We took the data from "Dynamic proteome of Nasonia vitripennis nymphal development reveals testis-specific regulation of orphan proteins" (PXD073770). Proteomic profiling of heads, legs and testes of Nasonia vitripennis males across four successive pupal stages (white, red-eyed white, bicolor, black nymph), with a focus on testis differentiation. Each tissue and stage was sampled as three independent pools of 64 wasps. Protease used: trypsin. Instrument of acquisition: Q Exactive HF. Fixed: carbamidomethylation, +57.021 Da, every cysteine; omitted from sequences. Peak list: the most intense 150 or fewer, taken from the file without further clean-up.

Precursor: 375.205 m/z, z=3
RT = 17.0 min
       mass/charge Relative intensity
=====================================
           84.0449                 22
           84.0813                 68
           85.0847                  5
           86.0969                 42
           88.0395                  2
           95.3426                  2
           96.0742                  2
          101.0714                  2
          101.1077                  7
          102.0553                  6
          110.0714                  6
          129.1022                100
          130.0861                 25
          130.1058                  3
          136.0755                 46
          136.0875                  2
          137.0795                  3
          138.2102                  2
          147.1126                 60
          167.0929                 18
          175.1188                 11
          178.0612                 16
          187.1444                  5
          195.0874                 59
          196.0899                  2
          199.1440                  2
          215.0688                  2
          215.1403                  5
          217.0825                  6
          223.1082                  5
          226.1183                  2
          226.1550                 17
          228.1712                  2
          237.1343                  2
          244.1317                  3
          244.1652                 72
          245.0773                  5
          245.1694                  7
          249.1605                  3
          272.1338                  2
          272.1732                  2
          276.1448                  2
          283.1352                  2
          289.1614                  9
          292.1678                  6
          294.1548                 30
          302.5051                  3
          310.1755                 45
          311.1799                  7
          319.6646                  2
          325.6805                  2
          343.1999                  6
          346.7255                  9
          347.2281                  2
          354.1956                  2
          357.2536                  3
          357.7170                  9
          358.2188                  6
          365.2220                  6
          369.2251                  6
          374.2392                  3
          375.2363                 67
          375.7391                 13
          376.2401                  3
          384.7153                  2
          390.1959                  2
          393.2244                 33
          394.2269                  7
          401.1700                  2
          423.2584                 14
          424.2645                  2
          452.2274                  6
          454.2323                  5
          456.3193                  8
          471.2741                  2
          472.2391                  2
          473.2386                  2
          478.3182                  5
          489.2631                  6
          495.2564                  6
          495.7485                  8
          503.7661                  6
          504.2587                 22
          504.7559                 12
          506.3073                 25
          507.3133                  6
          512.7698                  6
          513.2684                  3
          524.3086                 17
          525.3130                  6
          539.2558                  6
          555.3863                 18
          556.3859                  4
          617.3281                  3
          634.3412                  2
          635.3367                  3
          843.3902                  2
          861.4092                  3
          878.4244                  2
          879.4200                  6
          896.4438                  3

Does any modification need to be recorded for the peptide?
Modifications to report: none.

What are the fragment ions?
[(147.1126, "y1"), (310.1755, "y2"), (423.2584, "y3"), (524.3086, "y4"), (896.4438, "y7"), (512.7698, "y8^2"), (228.1712, "b2"), (343.1999, "b3"), (472.2391, "b4"), (129.1022, "y1-H2O"), (130.0861, "y1-NH3"), (292.1678, "y2-H2O"), (506.3073, "y4-H2O"), (635.3367, "y5-NH3"), (878.4244, "y7-H2O"), (879.4200, "y7-NH3"), (503.7661, "y8-H2O^2"), (504.2587, "y8-NH3^2"), (454.2323, "b4-H2O"), (84.0449, "immonium E-H2O"), (84.0813, "immonium K-NH3"), (86.0969, "immonium L/I"), (88.0395, "immonium D"), (101.0714, "immonium Q"), (101.1077, "immonium K"), (102.0553, "immonium E"), (136.0755, "immonium Y"), (85.0847, "immonium K-NH3+i"), (130.1058, "y1-H2O+i"), (137.0795, "immonium Y+i"), (311.1799, "y2+i"), (424.2645, "y3+i"), (504.7559, "y8-NH3^2+i"), (507.3133, "y4-H2O+i"), (513.2684, "y8^2+i"), (525.3130, "y4+i")]

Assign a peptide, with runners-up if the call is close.
VKDEQTLYK [secure, 99%]
Likely interfering peptide: GHVVIPK (2+, m/z 375.24): b2 195.0874, y2 244.1652, b3 294.1548, b4 393.2244, y4 456.3193, y5 555.3863